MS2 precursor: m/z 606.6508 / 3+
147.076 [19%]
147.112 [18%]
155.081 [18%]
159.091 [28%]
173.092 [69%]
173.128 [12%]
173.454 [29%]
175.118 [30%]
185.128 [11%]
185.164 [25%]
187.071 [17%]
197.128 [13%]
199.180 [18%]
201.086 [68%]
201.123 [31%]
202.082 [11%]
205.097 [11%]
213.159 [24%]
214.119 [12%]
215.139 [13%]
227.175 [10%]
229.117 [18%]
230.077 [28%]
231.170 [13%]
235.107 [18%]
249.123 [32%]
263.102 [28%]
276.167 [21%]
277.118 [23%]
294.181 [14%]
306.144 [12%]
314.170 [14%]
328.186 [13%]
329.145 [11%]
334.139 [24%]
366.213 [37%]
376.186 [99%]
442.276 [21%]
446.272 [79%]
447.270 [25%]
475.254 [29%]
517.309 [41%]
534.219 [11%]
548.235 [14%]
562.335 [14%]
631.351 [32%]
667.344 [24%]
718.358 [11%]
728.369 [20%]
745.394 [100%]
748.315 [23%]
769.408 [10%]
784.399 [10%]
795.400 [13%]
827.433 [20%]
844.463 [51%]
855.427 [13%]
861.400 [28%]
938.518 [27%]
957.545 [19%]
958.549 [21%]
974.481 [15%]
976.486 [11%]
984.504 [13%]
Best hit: AEFGEVDILVNNAGITR (99%)
PTMs: none
Molecular formula: C79H128N22O27
Error: -0.7 ppm
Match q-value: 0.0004
Species: Escherichia coli
Identified fragments:
  173.092 a2
  175.118 y1
  201.086 b2
  276.167 y2
  328.186 int(VDI)
  334.139 int(EFG)
  446.272 y4
  517.309 y5
  534.219 b5
  631.351 y6
  728.369 y7-NH3
  745.394 y7
  748.315 b7
  827.433 y8-NH3
  844.463 y8
  861.400 b8
  957.545 y9
  958.549 y9 isotope
  974.481 b9

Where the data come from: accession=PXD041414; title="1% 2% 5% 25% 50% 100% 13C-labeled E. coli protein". Sample organism: Escherichia coli. Sample conditions: material: cells; medium: M9 minimal medium with glucose; extract: TCA-acetone protein extract, FASP tryptic digest; treatment: 13C-glucose labelling; dose: 5% 13C atom abundance. Protease for the digest: trypsin. Mass spectrometer: Orbitrap Fusion. Fragmentation method: HCD.